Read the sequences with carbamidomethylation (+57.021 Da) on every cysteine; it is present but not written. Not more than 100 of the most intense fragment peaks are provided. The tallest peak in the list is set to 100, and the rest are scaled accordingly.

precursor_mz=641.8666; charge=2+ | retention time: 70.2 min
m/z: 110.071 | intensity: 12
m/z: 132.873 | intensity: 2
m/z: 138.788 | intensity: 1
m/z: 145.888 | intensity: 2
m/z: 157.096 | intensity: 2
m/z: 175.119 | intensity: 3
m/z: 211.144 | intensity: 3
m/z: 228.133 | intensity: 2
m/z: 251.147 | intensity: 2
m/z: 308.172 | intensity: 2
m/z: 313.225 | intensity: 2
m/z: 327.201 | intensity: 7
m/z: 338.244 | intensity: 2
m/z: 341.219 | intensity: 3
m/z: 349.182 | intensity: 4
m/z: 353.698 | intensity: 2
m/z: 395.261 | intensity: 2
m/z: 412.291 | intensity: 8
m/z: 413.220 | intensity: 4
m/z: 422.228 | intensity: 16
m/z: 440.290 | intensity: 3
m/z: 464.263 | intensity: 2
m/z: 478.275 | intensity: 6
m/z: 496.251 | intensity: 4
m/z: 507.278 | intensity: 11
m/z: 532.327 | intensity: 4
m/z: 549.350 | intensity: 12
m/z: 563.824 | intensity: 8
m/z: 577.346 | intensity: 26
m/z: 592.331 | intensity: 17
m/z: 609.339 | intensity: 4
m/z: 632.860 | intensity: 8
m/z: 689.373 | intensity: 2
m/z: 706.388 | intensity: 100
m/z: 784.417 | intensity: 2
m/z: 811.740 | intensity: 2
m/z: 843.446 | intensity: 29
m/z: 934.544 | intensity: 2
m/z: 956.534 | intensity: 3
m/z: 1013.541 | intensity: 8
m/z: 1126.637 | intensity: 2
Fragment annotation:
175.12: y_1
349.18: y_3
496.25: y_4
609.34: y_5
706.39: y_6
353.70: y_6²⁺
843.45: y_7
422.23: y_7²⁺
956.53: y_8
1013.54: y_9
507.28: y_9²⁺
1126.64: y_10
563.82: y_10²⁺
592.33: y_11²⁺
157.10: b_2
327.20: b_4
440.29: b_5
577.35: b_6
934.54: b_9
413.22: y_7-H2O²⁺
412.29: a_5
549.35: a_6
632.86: precursor-H2O²⁺
211.14: internal-PL
228.13: internal-GLG
251.15: internal-LH
308.17: internal-GLH
341.22: internal-GLGL
110.07: immonium H
Best hit: VGLGLHPLFSSR (0.99)
Mods: none | Theoretical neutral mass: 1281.7194 Da | Source protein: ATP-dependent RNA helicase DDX54 (DDX54, Q8TDD1) | Organism: Homo sapiens | Precursor neutral mass: 1281.719 Da | Cleavage: one end was not made by the enzyme

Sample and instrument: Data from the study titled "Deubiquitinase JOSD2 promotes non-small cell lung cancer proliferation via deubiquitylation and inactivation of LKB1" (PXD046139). The sample under study is from Homo sapiens. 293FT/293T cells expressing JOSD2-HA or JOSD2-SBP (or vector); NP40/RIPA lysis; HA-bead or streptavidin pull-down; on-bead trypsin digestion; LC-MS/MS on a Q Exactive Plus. Sample details: material: cell lysate affinity pull-down. Proteins were cut into peptides with trypsin. Spectra were acquired by HCD fragmentation; the instrument was Q Exactive Plus.